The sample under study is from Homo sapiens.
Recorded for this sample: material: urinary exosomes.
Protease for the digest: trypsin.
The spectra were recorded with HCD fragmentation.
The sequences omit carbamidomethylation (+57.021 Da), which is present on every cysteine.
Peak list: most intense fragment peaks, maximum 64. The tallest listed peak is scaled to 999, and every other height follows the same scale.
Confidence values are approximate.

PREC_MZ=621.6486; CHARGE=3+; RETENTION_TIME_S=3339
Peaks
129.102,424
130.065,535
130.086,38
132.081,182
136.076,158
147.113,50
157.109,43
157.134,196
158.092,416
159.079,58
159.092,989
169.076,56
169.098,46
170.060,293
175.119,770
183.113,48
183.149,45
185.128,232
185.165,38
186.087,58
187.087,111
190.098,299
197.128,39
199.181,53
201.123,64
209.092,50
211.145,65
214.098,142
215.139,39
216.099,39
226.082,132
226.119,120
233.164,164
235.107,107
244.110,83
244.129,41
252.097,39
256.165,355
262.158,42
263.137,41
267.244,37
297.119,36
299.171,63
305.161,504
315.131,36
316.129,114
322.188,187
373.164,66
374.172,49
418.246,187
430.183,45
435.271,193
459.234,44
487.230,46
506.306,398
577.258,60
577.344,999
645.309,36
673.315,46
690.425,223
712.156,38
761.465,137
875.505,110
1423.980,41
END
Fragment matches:
157.11,y(1)-H2O
157.13,AI-CO internal
158.09,y(1)-NH3
159.09,immonium W
175.12,y(1)
185.13,AI internal
186.09,NA internal
226.12,b(2)-H2O
244.11,GW internal
244.13,b(2)
256.17,AIA internal
297.12,ENA-H2O internal
299.17,NAI internal
305.16,y(2)-NH3
315.13,ENA internal
316.13,WE internal
322.19,y(2)
373.16,WW internal
418.25,y(3)-NH3
435.27,y(3)
459.23,a(4)
487.23,b(4)
506.31,y(4)
577.34,y(5)
645.31,a(5)
673.32,b(5)
690.43,y(6)
761.47,y(7)
875.51,y(8)
Putative peptide: DKGWWWENAIAALFR
Conf.: 0.99
Competing matches: -
Calculated mass: 1861.9264 Da; Mass error: -1.3 ppm; Bond coverage: 11 of 14; Source protein: N-acylethanolamine-hydrolyzing acid amidase (NAAA, Q02083); Measured neutral mass: 1861.924 Da; Residues whose order the peaks leave open: D1-K2, G3-W4, W6-E7